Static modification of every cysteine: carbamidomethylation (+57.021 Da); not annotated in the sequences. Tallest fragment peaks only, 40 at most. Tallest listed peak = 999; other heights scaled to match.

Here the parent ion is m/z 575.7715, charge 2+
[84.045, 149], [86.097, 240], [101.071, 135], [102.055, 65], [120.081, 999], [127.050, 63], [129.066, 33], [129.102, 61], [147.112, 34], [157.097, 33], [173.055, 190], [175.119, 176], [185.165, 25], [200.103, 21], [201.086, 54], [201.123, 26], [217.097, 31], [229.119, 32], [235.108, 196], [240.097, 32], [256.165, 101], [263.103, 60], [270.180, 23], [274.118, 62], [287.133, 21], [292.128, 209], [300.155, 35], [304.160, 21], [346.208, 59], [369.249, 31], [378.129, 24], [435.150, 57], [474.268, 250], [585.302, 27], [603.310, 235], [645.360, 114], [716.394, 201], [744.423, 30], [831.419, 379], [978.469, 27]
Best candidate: GN(+0.98)FDLEGLER (confidence 98%)
Backbone bonds with an ion: 7 of 9 | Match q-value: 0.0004 | Source protein: Tryptophanase (tnaA, Q8XB34) | Species: Escherichia coli | Residues whose order the peaks leave open: G1-N2, G7-L8
Labelled peaks:
mz,ion
175.119,y1
304.160,y2
474.268,y4
603.310,y5
716.394,y6
831.419,y7
173.055,b2
435.150,b4
287.133,y2-NH3
585.302,y5-H2O
292.128,a3
201.123,internal DL-CO
229.119,internal DL
235.108,internal N(+0.98)F-CO
263.103,internal N(+0.98)F
300.155,internal LEG
378.129,internal N(+0.98)FD
84.045,E-H2O immonium
86.097,L/I immonium
102.055,E immonium
120.081,F immonium

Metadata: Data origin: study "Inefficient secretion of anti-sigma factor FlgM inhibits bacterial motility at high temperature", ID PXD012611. The sample was obtained from Escherichia coli. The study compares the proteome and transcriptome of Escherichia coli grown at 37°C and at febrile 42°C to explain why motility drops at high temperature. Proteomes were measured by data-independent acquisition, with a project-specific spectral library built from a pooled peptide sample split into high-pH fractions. Protein digestion was performed with trypsin. Which instrument? Q Exactive.